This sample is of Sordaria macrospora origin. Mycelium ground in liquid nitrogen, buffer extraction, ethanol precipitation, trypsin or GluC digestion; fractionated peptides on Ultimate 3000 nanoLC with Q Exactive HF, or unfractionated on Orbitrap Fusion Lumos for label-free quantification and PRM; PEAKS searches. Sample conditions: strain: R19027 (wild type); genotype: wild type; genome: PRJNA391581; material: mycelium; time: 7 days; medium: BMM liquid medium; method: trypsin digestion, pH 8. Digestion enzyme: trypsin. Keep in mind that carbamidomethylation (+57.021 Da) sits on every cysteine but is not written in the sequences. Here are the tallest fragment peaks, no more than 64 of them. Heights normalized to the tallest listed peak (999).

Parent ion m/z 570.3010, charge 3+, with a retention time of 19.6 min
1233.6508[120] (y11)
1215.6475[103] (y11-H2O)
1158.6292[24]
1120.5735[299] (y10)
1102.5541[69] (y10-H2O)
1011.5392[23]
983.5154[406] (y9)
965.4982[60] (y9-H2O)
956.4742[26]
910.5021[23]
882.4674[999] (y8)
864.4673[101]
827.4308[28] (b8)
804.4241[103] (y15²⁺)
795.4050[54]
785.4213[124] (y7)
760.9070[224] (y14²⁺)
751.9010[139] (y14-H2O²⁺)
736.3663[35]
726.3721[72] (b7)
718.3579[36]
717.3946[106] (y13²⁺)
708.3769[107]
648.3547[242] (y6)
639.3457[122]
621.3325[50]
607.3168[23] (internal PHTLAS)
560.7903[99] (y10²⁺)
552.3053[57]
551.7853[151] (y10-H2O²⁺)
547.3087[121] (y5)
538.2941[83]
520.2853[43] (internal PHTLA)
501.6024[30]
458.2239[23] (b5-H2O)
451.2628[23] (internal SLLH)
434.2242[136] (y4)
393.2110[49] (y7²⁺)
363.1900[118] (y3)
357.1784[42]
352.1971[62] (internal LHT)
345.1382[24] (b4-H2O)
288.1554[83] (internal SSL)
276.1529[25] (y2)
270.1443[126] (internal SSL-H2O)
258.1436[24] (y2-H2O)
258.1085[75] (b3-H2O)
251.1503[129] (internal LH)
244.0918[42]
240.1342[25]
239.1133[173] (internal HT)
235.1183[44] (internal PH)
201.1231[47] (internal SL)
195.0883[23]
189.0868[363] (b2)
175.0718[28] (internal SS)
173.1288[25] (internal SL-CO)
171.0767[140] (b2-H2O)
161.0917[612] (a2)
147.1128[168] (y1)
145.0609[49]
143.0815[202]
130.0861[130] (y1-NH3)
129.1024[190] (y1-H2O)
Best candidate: TSSSLLHTPHTLASEK, 99%
Elemental formula: C73H121N21O26
Theoretical neutral mass: 1707.8792 Da
Precursor mass error: +1.2 ppm
Bonds covered: 14 of 15
From protein: 5-methyltetrahydropteroyltriglutamate--homocysteine S-methyltransferase (SMACR_05345, A0A8S8ZWH3)
Species: Sordaria macrospora